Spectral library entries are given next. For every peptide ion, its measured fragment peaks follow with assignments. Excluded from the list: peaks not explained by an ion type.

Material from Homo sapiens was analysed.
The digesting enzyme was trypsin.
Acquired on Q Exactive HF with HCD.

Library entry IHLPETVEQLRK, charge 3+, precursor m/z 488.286
101.071, 10% imm. Q
102.055, 16% imm. E
110.072, 41% imm. H
129.103, 24% y1-H2O
147.113, 17% y1
199.107, 12% internal PE-CO
223.155, 27% a2
227.102, 16% internal PE
251.150, 100% b2
364.235, 52% b3
416.296, 12% y3
450.590, 26% y11^3
541.301, 13% y9-H2O^2
544.357, 30% y4
550.309, 83% y9^2
590.326, 12% b5
606.849, 36% y10^2
655.388, 14% y5-H2O
656.374, 10% y5-NH3
673.397, 83% y5
691.369, 17% b6
772.468, 22% y6
873.512, 27% y7
1002.555, 17% y8
1099.609, 20% y9
Confidence: 99%

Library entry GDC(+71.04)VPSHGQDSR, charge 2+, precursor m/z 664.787
175.119, 21% y1
262.151, 27% y2
347.103, 29% b3
442.205, 26% y8^2
562.256, 10% y5
786.345, 9% y7
883.401, 100% y8
Confidence: 99%

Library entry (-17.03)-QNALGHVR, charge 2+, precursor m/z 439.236
72.081, 29% imm. V
84.045, 17% a1
86.097, 100% imm. L/I
101.072, 11% imm. Q
110.072, 29% imm. H
175.119, 33% y1
226.083, 10% b2
234.638, 5% y4^2
269.125, 6% a3
274.188, 6% y2
297.119, 12% b3
411.246, 6% y3
468.269, 38% y4
581.349, 7% y5
Confidence: 99%

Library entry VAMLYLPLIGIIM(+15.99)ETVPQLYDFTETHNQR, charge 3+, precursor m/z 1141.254
302.153, 12% b3
316.170, 6% internal AML
381.250, 6% internal PLIG
408.194, 5% internal MLY
415.236, 7% b4
479.232, 8% internal AMLY
494.335, 8% internal PLIGI
550.305, 5% a5
578.300, 12% b5
607.418, 7% internal PLIGII
655.327, 7% y5
691.383, 7% b6
824.889, 9% y13^2
1032.485, 14% y8
1147.516, 9% y9
1204.590, 6% y20^2
1310.577, 11% y10
1334.193, 8% y23-CH4SO^2
1357.690, 5% y23-NH3^2
1366.193, 25% y23^2
1422.744, 5% y24^2
1631.758, 5% y13-NH3
1648.774, 100% y13
1747.847, 9% y14
1848.898, 9% y15
1977.942, 6% y16
2060.979, 5% y17-CH4SO
2124.976, 6% y17
Confidence: 99%